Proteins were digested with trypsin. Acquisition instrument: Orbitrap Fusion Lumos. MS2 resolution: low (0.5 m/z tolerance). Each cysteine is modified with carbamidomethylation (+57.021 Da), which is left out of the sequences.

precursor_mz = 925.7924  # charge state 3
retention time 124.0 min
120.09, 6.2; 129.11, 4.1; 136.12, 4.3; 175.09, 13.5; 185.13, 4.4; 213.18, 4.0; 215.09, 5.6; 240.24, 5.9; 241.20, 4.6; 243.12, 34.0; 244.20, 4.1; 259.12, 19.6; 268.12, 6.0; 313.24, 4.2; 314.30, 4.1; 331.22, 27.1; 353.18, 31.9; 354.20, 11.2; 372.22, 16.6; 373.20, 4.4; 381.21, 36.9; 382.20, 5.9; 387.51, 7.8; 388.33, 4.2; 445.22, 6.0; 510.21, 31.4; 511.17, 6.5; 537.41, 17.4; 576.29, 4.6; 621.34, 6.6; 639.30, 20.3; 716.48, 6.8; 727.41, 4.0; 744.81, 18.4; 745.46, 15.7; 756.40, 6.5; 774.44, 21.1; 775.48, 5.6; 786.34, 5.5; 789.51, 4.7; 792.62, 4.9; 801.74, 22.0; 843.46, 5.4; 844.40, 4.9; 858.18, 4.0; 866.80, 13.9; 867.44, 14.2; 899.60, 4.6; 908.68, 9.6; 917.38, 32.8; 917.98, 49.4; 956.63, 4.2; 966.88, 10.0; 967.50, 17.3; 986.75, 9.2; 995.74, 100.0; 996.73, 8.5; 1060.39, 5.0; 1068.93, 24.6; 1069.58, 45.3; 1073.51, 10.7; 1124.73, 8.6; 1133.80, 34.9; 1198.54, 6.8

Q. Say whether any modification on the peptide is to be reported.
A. Yes. Reportable: cyclisation to pyroglutamate on the N-terminus.

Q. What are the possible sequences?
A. (pyro)-QGVLEEFGVTMIGATADAIDKAEDRR [99%]

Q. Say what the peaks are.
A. y19²⁺ at 995.74, b4 at 381.21, y21²⁺ at 1133.80, y17²⁺ at 917.38, a4 at 353.18, b5 at 510.21, y2 at 331.22, y20²⁺ at 1068.93, y15²⁺ at 801.74, y6 at 774.44, b6 at 639.30, y14²⁺ at 744.81, y9²⁺ at 537.41, y16²⁺ at 866.80, y1 at 175.09, y9 at 1073.51, y18²⁺ at 966.88, y17-H2O²⁺ at 908.68, y21-H2O²⁺ at 1124.73, y13²⁺ at 716.48, y22²⁺ at 1198.54, b5 13C at 511.17, y6-H2O at 756.40, imm F at 120.09, b3 at 268.12, y7²⁺ at 445.22, b4 13C at 382.20, y6 13C at 775.48, b7 at 786.34, b8 at 843.46, y2-H2O at 313.24